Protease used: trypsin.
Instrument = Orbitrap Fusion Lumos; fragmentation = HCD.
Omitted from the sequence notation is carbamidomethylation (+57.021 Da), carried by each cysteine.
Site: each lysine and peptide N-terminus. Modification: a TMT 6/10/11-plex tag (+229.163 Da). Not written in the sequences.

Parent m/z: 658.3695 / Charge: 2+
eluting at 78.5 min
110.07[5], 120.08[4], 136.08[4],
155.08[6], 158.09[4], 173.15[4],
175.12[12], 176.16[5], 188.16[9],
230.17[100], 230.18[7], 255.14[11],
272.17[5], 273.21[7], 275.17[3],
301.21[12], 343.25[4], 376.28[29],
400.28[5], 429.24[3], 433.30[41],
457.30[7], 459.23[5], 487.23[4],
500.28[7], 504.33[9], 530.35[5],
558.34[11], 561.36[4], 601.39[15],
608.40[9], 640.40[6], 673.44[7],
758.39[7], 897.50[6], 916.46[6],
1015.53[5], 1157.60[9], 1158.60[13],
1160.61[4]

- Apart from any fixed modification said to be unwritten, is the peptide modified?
  The answer is no.

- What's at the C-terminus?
  R, that is, arginine.

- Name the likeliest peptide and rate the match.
  AVGTPAGGGFPR - 99%

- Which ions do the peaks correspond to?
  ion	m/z
y1	175.12
y2	272.17
y8	758.39
y10	916.46
y11	1015.53
b1	301.21
b2	400.28
b3	457.30
b4	558.34
b9	897.50
y1-NH3	158.09
y2-NH3	255.14
y4-NH3	459.23
a1	273.21
a4	530.35
int PAGGGF	487.23
immonium F	120.08
cleaved tag	230.17

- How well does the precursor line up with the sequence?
  Referenced to the computed m/z of 658.3696, the error is -0.2 ppm.